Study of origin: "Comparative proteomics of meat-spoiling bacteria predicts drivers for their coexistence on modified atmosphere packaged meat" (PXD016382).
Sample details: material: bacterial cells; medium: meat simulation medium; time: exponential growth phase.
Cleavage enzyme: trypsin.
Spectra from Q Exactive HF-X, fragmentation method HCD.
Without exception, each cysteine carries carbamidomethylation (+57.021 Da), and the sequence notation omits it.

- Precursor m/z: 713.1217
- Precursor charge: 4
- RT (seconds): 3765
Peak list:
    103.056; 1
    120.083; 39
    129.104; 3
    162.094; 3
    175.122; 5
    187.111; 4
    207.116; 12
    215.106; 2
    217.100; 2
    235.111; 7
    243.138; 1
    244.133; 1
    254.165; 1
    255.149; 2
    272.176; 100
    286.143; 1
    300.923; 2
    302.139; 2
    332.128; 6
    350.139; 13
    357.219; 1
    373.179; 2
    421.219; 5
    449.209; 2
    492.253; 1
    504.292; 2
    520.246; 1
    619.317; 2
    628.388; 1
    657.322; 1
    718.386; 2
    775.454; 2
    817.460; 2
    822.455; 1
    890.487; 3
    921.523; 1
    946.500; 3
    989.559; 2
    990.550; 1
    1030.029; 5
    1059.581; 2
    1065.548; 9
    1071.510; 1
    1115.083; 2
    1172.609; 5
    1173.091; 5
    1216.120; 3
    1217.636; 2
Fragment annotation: 120.083 = imm(F), 175.122 = y1, 187.111 = internal-DV-CO, 207.116 = a2, 215.106 = internal-DV, 217.100 = b2-H2O, 235.111 = b2, 243.138 = internal-EL, 244.133 = internal-KD, 254.165 = y2-H2O, 255.149 = y2-NH3, 272.176 = y2, 286.143 = internal-DVA, 302.139 = internal-SDV, 332.128 = b3-H2O, 350.139 = b3, 357.219 = internal-LKD, 373.179 = internal-SDVA, 449.209 = b4, 492.253 = a5, 504.292 = internal-DFLK, 520.246 = b5, 628.388 = y5, 775.454 = y6, 890.487 = y7, 989.559 = y8
Possible identities:
1) FSDVAGADEEKQELIEVVDFLKDPR (good)
Molecular formula: C126H197N31O44; Mass error: +15.6 ppm; Explained intensity: 77%; Cleavages seen: 10 of 24; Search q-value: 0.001; Protein match: ATP-dependent zinc metalloprotease FtsH (ftsH, A0A1D2KGM4); Position in protein: 171-195; Species: Brochothrix thermosphacta